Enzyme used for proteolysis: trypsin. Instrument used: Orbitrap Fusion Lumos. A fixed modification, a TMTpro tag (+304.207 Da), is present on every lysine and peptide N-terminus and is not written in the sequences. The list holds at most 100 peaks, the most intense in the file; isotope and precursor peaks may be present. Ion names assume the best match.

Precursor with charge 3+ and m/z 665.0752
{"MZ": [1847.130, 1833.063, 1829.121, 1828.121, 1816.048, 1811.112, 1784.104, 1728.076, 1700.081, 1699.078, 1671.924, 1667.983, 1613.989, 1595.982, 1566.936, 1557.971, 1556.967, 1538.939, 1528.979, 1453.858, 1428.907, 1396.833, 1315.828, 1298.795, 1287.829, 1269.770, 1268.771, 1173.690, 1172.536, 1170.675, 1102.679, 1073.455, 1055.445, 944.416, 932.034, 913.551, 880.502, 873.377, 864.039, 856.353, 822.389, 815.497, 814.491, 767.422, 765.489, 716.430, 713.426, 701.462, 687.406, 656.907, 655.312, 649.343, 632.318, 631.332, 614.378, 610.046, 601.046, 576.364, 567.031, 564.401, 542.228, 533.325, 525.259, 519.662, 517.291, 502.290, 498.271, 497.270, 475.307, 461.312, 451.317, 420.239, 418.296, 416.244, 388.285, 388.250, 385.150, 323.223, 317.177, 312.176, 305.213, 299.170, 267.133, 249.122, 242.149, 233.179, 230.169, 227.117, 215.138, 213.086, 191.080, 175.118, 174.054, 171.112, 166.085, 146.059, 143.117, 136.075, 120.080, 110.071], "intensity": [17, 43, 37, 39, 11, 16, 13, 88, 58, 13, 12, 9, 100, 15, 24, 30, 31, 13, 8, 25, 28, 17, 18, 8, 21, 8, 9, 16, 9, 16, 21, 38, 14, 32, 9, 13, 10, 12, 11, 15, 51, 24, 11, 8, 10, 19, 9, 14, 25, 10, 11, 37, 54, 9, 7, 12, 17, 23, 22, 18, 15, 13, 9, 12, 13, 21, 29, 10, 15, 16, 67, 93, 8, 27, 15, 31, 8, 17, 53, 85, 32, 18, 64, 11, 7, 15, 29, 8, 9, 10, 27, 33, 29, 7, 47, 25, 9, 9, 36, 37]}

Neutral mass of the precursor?
(m/z − 1.00728) × 3 = 1992.204 Da.

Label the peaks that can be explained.
  166.085 y1 +F
  267.133 y2 +T
  461.312 b1 +R
  687.406 b3 +PE
  1315.828 b6 +KPV
  1428.907 b7 +L
  1556.967 b8 +Q
  1613.989 b9 +G
  864.039 b10^2 +L
  1828.121 b11 +T
  249.122 y2-H2O
  1102.679 b4-NH3
  1298.795 b6-NH3
  1595.982 b9-H2O
  1287.829 a6
  1528.979 a8
  299.170 internal LQG
  120.080 imm. F
  305.213 tag ion
  1557.971 b8 13C
  1829.121 b11 13C

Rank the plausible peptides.
1) RPEKPVLQGLTF - 99%

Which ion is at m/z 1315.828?
The ion b6 accounts for m/z 1315.828: the first 6 residues (RPEKPV), charge 1+.

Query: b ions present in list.
b1, b3, b6, b7, b8, b9, b10 and b11.